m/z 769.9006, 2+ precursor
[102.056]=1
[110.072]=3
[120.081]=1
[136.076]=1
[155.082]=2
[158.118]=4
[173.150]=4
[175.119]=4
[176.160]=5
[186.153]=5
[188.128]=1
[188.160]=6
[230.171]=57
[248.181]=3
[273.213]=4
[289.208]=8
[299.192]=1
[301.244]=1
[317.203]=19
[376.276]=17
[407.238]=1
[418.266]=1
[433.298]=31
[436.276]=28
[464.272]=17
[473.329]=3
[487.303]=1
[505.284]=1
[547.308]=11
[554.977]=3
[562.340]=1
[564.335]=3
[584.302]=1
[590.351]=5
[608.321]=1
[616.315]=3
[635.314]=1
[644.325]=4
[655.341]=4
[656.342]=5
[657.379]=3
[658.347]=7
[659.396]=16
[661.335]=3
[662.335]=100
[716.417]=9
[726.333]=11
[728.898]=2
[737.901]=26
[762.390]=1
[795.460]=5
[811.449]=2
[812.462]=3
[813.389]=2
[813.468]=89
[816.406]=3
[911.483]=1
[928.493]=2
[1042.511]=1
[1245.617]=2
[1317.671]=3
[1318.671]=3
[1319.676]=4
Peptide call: [TMT6plex]-SFM[Oxidation]DPGPEGK[TMT6plex]
ID confidence: 0.99
Molecular formula: C62[13C]8H109N13[15N]2O21S; Monoisotopic mass: 1537.7852 Da; Precursor error: +0.9 ppm; Share of listed intensity explained: 80%; Bond coverage: 9 of 9; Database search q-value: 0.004; Protein's organism: Mus musculus; Observed mass: 1537.787 Da; Cleavage: one end was not made by the enzyme; Stretches of unproven order: none
Matched peaks: 102.056 E immonium; 120.081 F immonium; 155.082 int. PG; 230.171 whole tag; 289.208 a1; 317.203 b1; 376.276 y1; 407.238 y6^2+; 433.298 y2; 436.276 a2; 464.272 b2; 547.308 b3-CH4SO; 562.340 y3; 659.396 y4; 662.335 b4-CH4SO; 716.417 y5; 726.333 b4; 737.901 prec-CH4SO^2+; 795.460 y6-H2O; 813.468 y6; 816.406 b6-CH4SO; 928.493 y7; 1042.511 b8-CH4SO

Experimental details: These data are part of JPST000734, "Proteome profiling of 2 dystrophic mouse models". Biological source: Mus musculus. Recorded for this sample: strain: C57BL/6 background; material: tibialis anterior muscle; health: mixed: healthy and Duchenne muscular dystrophy models; time: 16 weeks of age; multiplexed genotypes: wild type, mdx, mdx52 (3 mice each); fraction: IEF fraction 36. The protein sample was treated with trypsin for digestion. Fragmentation: HCD; instrument: Q Exactive.